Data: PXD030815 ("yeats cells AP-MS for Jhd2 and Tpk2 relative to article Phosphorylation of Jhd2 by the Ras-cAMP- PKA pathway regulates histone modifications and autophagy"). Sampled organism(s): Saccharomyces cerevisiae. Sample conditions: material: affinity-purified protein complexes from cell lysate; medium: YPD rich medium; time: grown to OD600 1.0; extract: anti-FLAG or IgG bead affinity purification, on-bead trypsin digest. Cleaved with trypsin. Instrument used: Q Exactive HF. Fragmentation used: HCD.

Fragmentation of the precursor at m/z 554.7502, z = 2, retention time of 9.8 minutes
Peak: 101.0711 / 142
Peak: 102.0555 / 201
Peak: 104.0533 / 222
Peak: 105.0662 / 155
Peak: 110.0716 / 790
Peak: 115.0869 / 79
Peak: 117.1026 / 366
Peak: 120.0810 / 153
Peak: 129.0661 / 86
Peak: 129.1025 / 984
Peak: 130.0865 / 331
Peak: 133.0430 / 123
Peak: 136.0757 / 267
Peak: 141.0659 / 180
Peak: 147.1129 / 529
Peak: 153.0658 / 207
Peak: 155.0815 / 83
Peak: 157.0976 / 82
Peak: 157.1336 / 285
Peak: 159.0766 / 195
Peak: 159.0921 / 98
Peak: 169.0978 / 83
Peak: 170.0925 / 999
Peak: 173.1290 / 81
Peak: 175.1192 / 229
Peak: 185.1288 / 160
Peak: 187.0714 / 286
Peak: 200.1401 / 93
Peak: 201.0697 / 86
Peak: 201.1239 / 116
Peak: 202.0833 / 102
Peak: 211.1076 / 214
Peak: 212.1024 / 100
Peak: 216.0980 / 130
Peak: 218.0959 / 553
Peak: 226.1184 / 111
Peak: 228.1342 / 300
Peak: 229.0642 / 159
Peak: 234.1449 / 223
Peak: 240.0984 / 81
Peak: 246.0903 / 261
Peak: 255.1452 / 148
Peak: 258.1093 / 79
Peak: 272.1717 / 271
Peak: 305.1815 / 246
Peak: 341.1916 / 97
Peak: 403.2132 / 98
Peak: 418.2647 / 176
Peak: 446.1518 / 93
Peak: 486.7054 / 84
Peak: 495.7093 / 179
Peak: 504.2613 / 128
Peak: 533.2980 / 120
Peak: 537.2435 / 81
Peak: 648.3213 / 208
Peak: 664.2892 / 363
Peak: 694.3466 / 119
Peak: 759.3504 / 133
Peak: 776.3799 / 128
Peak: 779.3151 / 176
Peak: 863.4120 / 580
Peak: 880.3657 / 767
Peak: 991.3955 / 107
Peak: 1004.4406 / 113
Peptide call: NMSQDDLASK, very strong
Modifications: none | Elemental formula: C43H73N13O19S | Intensity explained: 35% | Bonds covered: 8 of 9 | From protein: Glycine--tRNA ligase 1, mitochondrial (GRS1, P38088) | Location: 474-483 | Observed mass: 1107.486 Da | Cleavage: one end was not made by the enzyme | Residues the ladder does not order: N1-M2
Marked peaks: 147.11 is y1 | 234.14 is y2 | 305.18 is y3 | 418.26 is y4 | 533.30 is y5 | 648.32 is y6 | 776.38 is y7 | 863.41 is y8 | 246.09 is b2 | 129.10 is y1-H2O | 130.09 is y1-NH3 | 759.35 is y7-NH3 | 229.06 is b2-NH3 | 218.10 is a2 | 446.15 is int. SQDD | 101.07 is Q immonium | 104.05 is M immonium